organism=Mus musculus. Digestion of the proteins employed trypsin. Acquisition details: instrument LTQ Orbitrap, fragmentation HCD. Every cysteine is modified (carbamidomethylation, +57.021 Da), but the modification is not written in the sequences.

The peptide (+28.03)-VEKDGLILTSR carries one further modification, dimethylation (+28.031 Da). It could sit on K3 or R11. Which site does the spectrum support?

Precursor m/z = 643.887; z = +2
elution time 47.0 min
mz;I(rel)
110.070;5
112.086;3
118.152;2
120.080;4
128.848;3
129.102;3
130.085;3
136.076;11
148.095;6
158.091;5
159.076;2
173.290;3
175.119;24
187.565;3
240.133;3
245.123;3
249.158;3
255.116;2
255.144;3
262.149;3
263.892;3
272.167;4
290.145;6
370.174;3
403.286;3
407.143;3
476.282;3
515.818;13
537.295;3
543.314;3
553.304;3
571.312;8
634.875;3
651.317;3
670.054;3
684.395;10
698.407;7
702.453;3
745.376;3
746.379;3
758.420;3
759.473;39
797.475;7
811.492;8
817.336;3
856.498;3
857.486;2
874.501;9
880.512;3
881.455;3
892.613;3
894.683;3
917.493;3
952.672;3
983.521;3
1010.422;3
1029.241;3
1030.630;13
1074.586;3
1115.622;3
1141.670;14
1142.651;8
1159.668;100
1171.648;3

Compatible with y1 at 175.119, y7 at 759.473 and y8 at 874.501: K3. Not compatible: R11. The site is K3, and the peptide is written (+28.03)-VEK(+28.03)DGLILTSR.

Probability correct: 90%
Marked peaks: 175.119: y1, 262.149: y2, 476.282: y4, 702.453: y6, 759.473: y7, 874.501: y8, 1030.630: y9, 515.818: y9(2+), 1159.668: y10, 698.407: b6, 811.492: b7, 158.091: y1-17, 245.123: y2-17, 856.498: y8-18, 1141.670: y10-18, 1142.651: y10-17, 634.875: prec-18(2+), 112.086: immonium R-17